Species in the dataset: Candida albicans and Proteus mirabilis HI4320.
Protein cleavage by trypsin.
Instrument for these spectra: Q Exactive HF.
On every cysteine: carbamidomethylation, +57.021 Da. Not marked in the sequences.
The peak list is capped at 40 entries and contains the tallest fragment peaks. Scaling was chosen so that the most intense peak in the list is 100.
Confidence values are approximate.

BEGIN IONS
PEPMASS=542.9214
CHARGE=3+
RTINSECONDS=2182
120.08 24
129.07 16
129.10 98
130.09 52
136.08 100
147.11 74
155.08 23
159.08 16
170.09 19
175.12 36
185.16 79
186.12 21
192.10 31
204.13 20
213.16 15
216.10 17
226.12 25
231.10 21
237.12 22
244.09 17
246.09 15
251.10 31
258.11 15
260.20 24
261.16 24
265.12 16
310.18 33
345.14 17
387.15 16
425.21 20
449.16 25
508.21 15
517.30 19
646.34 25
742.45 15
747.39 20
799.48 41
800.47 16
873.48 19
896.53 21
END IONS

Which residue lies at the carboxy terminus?
Lysine (K)

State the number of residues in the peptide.
It has 14 residues.

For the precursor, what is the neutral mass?
1625.742 Da [(m/z − 1.00728) × 3].

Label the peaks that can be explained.
mz,ion
129.10,y1-H2O
130.09,y1-NH3
136.08,immonium Y
147.11,y1
237.12,a2
260.20,y2
265.12,b2
345.14,int TEN
387.15,int EEQ
508.21,b4
517.30,y4
646.34,y5
747.39,y6

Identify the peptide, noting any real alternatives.
YTENVSDATEEQIK
P(correct): 0.99

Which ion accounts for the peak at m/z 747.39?
m/z 747.39: y6, the last 6 residues (TEEQIK), charge 1+.

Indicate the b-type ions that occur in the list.
b2 and b4.

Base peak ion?
m/z 136.08 is immonium Y: the immonium ion of tyrosine.